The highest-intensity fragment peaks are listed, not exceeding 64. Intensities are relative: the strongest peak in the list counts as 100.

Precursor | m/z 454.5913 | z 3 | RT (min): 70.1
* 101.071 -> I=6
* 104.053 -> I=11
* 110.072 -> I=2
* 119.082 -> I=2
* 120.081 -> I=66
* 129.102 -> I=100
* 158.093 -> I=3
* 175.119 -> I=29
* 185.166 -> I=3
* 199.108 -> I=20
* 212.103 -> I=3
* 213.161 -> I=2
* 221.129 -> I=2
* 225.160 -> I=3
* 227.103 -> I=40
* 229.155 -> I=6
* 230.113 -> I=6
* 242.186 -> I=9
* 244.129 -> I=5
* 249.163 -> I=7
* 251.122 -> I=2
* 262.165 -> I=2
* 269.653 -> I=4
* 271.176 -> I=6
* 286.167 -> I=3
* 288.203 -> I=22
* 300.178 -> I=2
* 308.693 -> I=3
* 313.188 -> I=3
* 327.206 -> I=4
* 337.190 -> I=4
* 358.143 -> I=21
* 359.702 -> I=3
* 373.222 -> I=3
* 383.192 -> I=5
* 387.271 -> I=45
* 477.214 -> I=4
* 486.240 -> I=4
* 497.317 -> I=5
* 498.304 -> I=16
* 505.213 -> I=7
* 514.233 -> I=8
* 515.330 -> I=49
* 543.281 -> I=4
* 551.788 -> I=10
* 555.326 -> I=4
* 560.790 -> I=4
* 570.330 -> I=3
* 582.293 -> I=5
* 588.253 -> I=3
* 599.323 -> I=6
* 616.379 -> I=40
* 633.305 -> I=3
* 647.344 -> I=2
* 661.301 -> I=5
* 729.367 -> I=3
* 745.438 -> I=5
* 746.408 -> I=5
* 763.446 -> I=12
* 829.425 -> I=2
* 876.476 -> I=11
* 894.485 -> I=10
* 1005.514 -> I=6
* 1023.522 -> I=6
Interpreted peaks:
ion	m/z
y(1)	175.119
y(2)	288.203
y(3)	387.271
y(4)	515.330
y(5)	616.379
y(5)^2	308.693
y(6)	763.446
y(7)	894.485
y(8)	1023.522
y(9)^2	560.790
b(2)	242.186
b(5)	599.323
y(1)-17	158.093
y(2)-17	271.176
y(4)-18	497.317
y(4)-17	498.304
y(5)-17^2	300.178
y(6)-18	745.438
y(6)-18^2	373.222
y(7)-18	876.476
y(8)-18	1005.514
y(9)-18^2	551.788
b(2)-17	225.160
b(5)-17	582.293
b(6)-17	729.367
b(7)-18	829.425
int. VL-28	185.166
int. PE-28	199.108
int. TQ-18	212.103
int. VL	213.161
int. PE	227.103
int. TQ	230.113
int. PEM	358.143
int. KPEM	486.240
int. PEMF	505.213
Imm-Q	101.071
Imm-M	104.053
Imm-F	120.081
Sequence: LKPEMFTQVLR (high)
Calculated mass: 1360.7537 Da
Precursor mass error: -1.2 ppm
Intensity explained: 72%
Bond coverage: 9 of 10
Neutral mass: 1360.752 Da
Stretches of unproven order: L1-K2

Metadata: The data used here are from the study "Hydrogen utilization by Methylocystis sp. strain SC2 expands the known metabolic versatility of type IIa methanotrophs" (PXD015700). The sample was prepared from Methylocystis hydrogenophila. The study tests whether the type IIa methanotroph Methylocystis sp. strain SC2 can use hydrogen together with methane to raise biomass and protein yield. Cultures were grown at different CH4/O2 ratios with or without added H2, and their proteomes were compared by label-free proteomics. Sample conditions: strain: SC2; material: cells. Peptides were generated by digestion with trypsin. Mass spectrometer: Q Exactive.